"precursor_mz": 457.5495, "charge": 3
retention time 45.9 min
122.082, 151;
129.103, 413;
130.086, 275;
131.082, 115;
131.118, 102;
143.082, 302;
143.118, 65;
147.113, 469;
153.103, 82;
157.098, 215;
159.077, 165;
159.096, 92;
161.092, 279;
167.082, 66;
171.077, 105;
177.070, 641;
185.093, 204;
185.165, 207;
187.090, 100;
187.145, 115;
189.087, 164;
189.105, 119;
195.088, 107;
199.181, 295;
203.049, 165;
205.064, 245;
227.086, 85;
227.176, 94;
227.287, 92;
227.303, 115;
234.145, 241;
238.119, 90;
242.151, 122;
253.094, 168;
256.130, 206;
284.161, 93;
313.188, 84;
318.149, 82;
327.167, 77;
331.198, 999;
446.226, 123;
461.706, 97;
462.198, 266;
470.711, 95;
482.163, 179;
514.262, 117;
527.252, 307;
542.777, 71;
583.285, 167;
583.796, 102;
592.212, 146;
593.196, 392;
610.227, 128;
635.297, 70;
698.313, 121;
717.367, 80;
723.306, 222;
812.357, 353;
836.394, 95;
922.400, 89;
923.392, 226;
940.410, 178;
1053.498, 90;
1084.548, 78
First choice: TCLLQNDHDPSK, probability 99%
Modified residues: none
Elemental formula: C56H91N17O21S
Monoisotopic mass: 1369.6296 Da
Order not shown by the fragments: none
What each peak is:
mz,ion
129.103,y1-18
130.086,y1-17
147.113,y1
157.098,y3-18^2+
167.082,internal PS-18
177.070,a2
185.093,internal PS
199.181,internal LL-28
205.064,b2
227.176,internal LL
234.145,y2
242.151,internal LQ
253.094,internal DH
313.188,y3-18
318.149,b3
331.198,y3
446.226,y4
461.706,y8-18^2+
462.198,y8-17^2+
470.711,y8^2+
482.163,internal NDHD
527.252,y9^2+
583.285,y5
583.796,y10^2+
635.297,y11^2+
698.313,y6
812.357,y7
922.400,y8-18
923.392,y8-17
940.410,y8
1053.498,y9

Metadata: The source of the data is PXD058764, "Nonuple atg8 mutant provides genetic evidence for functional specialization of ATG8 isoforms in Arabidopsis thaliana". The origin of the sample is Arabidopsis thaliana. Proteins were subjected to digestion with trypsin. Instrument: Orbitrap Exploris 480, HCD.